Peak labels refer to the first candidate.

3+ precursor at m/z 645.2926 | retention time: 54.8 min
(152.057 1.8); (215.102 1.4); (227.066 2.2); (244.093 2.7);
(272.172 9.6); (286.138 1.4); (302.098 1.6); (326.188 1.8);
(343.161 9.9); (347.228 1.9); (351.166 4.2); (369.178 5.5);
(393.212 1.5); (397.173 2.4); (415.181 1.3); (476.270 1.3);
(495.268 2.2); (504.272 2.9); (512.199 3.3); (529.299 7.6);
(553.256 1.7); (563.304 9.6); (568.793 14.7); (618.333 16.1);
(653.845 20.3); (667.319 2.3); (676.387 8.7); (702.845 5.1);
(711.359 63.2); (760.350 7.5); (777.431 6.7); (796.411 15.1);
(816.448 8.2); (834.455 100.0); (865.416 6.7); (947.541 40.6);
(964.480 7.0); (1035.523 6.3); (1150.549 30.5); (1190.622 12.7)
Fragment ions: b2-H2O = 227.07, y2 = 272.17, internal DGI = 286.14, b3 = 302.10, y6-H3PO4 2+ = 326.19, b4-H2O = 397.17, b4 = 415.18, y5-H3PO4 = 495.27, y10-H3PO4 2+ = 504.27, b5-H2O = 512.20, y10 2+ = 553.26, y11-H3PO4 2+ = 568.79, y12-H3PO4 2+ = 618.33, y13-H3PO4 2+ = 653.85, y12 2+ = 667.32, y13 2+ = 702.85, y14-H3PO4 2+ = 711.36, y14 2+ = 760.35, y16-H3PO4 2+ = 796.41
Peptide matches: {"EDGIDAVEVAADRPGS(+79.97)PR": "confident, 99%"}
Modifications: phosphorylation on S16
Molecular formula: C76H125N24O33P
Mass error: -1.0 ppm
Matched intensity: 39%
Bond coverage: 6 of 17
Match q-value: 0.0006
Protein match: Splicing regulator SDE2 (Sde2, Q8K1J5)
Organism: Mus musculus
Observed mass: 1932.856 Da
Order not shown by the fragments: E1-G3, V7-E8, V9-S16, P17-R18

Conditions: Sample origin: Mus musculus. Experimental condition: extract: TiO2 phosphopeptide enrichment. Digested with trypsin. Instrument for these spectra: Q Exactive Plus.